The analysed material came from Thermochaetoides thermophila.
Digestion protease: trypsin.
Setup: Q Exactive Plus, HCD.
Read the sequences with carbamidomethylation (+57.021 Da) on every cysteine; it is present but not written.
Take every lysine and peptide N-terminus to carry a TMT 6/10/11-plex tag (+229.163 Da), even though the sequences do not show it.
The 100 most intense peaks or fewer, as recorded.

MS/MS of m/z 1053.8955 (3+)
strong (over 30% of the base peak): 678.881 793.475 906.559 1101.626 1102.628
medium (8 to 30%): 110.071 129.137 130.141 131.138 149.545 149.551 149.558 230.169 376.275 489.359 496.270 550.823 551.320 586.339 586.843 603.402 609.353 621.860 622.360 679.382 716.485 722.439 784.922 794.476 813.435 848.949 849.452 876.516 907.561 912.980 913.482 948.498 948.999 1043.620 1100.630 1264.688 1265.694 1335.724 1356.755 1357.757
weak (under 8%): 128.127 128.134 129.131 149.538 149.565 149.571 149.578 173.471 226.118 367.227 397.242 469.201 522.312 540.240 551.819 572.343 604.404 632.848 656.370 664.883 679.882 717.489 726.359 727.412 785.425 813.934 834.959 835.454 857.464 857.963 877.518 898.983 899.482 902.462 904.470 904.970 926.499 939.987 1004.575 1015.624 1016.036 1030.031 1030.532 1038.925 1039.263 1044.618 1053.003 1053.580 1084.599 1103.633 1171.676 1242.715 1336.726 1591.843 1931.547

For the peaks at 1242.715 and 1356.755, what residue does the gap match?
Delta = 114.040; match: asparagine (N) (residue mass 114.043).

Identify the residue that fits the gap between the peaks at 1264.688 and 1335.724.
The distance between the peaks is 71.036, which fits the residue mass of alanine (A), 71.037.

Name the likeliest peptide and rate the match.
HEIIALHGAANPN[Deamidated]GAQAYPQCINIK
Est. probability: 0.99

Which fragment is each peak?
  110.071 immonium H
  128.127 reporter ion
  128.134 reporter ion
  129.131 reporter ion
  129.137 reporter ion
  130.141 reporter ion
  131.138 reporter ion
  226.118 PQ internal
  230.169 intact tag
  367.227 b1
  376.275 y1
  397.242 b5²⁺
  469.201 PN[Deamidated]GAQ internal
  489.359 y2
  496.270 b2
  522.312 b7²⁺
  540.240 PN[Deamidated]GAQA internal
  550.823 b8²⁺
  551.320 b8²⁺ iso1
  551.819 b8²⁺ iso2
  586.339 b9²⁺
  586.843 b9²⁺ iso1
  603.402 y3
  604.404 y3 iso1
  609.353 b3
  621.860 b10²⁺
  622.360 b10²⁺ iso1
  632.848 y8²⁺
  678.881 b11²⁺
  679.382 b11²⁺ iso1
  679.882 b11²⁺ iso2
  716.485 y4
  717.489 y4 iso1
  722.439 b4
  726.359 PQCINI internal
  727.412 b12²⁺
  784.922 b13²⁺
  785.425 b13²⁺ iso1
  793.475 b5
  794.476 b5 iso1
  813.435 b14²⁺
  813.934 b14²⁺ iso1
  848.949 b15²⁺
  849.452 b15²⁺ iso1
  876.516 y5
  877.518 y5 iso1
  902.462 y14²⁺
  904.470 b16-NH3²⁺
  904.970 b16-NH3²⁺ iso1
  906.559 b6
  907.561 b6 iso1
  912.980 b16²⁺
  913.482 b16²⁺ iso1
  939.987 b17-NH3²⁺
  948.498 b17²⁺
  948.999 b17²⁺ iso1
  1004.575 y6
  1015.624 a7
  1030.031 b18²⁺
  1030.532 b18²⁺ iso1
  1043.620 b7
  1044.618 b7 iso1
  1084.599 y7-NH3
  1100.630 b8
  1101.626 y7
  1102.628 y7 iso1
  1103.633 y7 iso2
  1171.676 b9
  1242.715 b10
  1264.688 y8
  1265.694 y8 iso1
  1335.724 y9
  1336.726 y9 iso1
  1356.755 b11
  1357.757 b11 iso1
  1591.843 y12

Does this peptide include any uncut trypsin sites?
It has none.

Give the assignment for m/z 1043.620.
The identity of the m/z 1043.620 peak is b7: the first 7 residues (HEIIALH), charge 1+.